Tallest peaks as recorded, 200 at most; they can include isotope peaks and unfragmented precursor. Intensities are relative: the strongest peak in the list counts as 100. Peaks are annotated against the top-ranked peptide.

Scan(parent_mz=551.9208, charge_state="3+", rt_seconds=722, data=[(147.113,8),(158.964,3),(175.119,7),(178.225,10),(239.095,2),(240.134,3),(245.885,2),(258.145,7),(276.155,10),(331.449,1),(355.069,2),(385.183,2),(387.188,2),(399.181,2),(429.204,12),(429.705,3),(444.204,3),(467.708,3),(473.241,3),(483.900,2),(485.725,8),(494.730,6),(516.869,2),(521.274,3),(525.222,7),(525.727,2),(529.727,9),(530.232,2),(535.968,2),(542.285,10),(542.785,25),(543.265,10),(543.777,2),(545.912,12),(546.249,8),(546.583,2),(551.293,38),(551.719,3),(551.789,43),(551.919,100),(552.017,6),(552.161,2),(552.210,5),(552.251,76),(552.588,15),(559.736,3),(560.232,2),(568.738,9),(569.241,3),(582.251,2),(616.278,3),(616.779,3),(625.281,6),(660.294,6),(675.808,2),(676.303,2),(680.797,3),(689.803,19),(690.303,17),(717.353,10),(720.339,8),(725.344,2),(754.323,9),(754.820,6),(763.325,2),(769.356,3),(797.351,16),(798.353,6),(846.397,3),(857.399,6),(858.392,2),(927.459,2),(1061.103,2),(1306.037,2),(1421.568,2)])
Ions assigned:
ion	m/z
y1 +K	147.11
y2 +E	276.16
y6	720.34
y7 +H	857.40
y7^2	429.20
b6	660.29
b7 +H	797.35
b7^2	399.18
b8^2 +H	467.71
b9^2 +D	525.22
b10^2 +S	568.74
b11^2 +L	625.28
b12^2 +E	689.80
b13^2 +E	754.32
y2-H2O	258.15
y3-H2O	387.19
b10-H2O^2	559.74
b11-H2O^2	616.28
b12-H2O^2	680.80
a7	769.36
parent-H2O^3	545.91
parent^3	551.92
y7^2+i	429.71
b9^2+i	525.73
parent-H2O^3+i	546.25
parent-H2O^3+2i	546.58
b10-H2O^2+i	560.23
b10^2+i	569.24
b11-H2O^2+i	616.78
b12^2+i	690.30
b13^2+i	754.82
b7+i	798.35
Candidate sequences:
  REEASSHHDSLEEK (99%)
PTMs: none | Precursor error: +0.9 ppm | Intensity explained: 47% | Bond coverage: 8 of 13 | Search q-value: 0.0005 | Protein: Structure-specific endonuclease subunit SLX4 (Slx4, Q6P1D7) | Taxon: Mus musculus | Observed mass: 1652.741 Da

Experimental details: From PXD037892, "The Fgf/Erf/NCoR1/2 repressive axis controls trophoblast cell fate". The biological source of the sample is Mus musculus. The study asks how Fgf/Erk signalling inhibition in mouse trophoblast stem cells turns the repressor Erf into a partner of the NCoR1/2 co-repressor complex to drive differentiation. Flag-tagged Erf or Tbl1x was pulled down from nuclear extracts of PD0325901-treated cells and interactors were identified by mass spectrometry. These two runs are Tbl1x-3xFlag pull-downs after PD treatment. Recorded for this sample: strain: TSGFP trophoblast stem cell line; material: trophoblast stem cells; genotype: Tbl1x-3xFlag overexpression; treatment: PD0325901; dose: 3 µM; extract: anti-FLAG co-immunoprecipitation of nuclear extract, on-bead digest; method: Orbitrap Fusion Lumos. Proteolysis: trypsin. Acquired with HCD fragmentation.